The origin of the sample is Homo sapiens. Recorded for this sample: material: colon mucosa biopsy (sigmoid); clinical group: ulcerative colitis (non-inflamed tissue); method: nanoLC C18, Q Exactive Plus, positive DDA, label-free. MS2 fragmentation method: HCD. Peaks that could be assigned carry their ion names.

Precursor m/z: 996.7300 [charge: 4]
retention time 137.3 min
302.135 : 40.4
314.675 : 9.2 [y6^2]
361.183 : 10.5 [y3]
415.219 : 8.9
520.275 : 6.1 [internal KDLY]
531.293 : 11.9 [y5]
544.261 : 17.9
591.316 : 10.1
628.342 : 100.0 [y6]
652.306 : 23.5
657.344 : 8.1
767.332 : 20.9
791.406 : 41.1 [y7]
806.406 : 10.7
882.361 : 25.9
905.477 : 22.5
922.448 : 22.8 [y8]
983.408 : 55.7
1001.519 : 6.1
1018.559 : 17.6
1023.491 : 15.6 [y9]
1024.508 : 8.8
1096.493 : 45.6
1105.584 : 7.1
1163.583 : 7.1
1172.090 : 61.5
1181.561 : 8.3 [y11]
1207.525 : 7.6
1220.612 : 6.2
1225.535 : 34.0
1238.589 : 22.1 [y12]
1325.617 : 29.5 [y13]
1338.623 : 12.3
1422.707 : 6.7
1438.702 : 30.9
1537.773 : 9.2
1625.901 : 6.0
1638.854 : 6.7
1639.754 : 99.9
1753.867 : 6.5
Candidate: TYNSIMKC(cam)DIDIRKDLYANNVMSGGTTMYPGIADR
Posterior probability: 90%
Monoisotopic mass: 3982.8686 Da | Precursor error: +5.6 ppm | Share of listed intensity explained: 31% | Source protein: Actin, alpha skeletal muscle (ACTA1, P68133) | Measured neutral mass: 3982.891 Da | Residues the ladder does not order: T1-M22, G25-T26, G31-I32, A33-R35